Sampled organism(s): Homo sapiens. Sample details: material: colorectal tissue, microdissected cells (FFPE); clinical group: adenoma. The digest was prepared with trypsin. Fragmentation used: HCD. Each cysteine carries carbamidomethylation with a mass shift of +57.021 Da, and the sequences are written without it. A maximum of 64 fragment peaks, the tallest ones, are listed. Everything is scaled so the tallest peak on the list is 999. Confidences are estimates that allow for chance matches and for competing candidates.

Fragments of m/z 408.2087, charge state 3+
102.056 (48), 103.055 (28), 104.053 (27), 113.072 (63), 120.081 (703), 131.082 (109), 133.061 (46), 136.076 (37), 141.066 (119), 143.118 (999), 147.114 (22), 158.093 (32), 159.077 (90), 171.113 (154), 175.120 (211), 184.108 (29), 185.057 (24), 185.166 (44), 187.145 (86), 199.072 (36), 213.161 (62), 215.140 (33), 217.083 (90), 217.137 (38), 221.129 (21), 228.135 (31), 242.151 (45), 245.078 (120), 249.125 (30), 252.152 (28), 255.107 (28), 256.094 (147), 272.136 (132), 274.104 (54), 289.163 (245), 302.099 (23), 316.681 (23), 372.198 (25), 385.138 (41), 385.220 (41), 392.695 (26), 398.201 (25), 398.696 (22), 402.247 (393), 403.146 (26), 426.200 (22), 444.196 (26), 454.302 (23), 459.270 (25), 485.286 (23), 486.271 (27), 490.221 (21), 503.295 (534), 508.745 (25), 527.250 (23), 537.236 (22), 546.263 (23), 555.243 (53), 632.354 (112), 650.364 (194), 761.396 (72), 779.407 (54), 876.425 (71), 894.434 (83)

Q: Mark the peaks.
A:
* 175.120 = y1 +R
* 289.163 = y2 +N
* 402.247 = y3 +L
* 503.295 = y4 +T
* 252.152 = y4++
* 650.364 = y5 +F
* 779.407 = y6 +E
* 894.434 = y7 +D
* 171.113 = b2 +GI
* 228.135 = b3 +G
* 158.093 = y1-NH3
* 272.136 = y2-NH3
* 385.220 = y3-NH3
* 485.286 = y4-H2O
* 486.271 = y4-NH3
* 632.354 = y5-H2O
* 316.681 = y5-H2O++
* 761.396 = y6-H2O
* 876.425 = y7-H2O
* 426.200 = b5-H2O
* 555.243 = b6-H2O
* 143.118 = a2
* 131.082 = internal GT-CO
* 141.066 = internal GT-H2O
* 159.077 = internal GT
* 187.145 = internal TL-CO
* 199.072 = internal TD-H2O
* 215.140 = internal TL
* 217.083 = internal TD
* 221.129 = internal FT-CO
* 245.078 = internal DE
* 249.125 = internal FT
* 256.094 = internal GTD-H2O
* 274.104 = internal GTD
* 403.146 = internal GTDE
* 102.056 = imm(E)
* 120.081 = imm(F)

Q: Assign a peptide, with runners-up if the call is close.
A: GIGTDEFTLNR [firm, 99%]

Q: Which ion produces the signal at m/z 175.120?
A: At m/z 175.120: y1, corresponding to the last residue (R), charge 1+.

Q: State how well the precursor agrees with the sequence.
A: The m/z calculates to 408.2069, so the error is +4.3 ppm.

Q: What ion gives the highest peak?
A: The ion at m/z 143.118 is a2, corresponding to the first 2 residues (GI), charge 1+, minus CO.

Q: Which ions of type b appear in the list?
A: b2 and b3.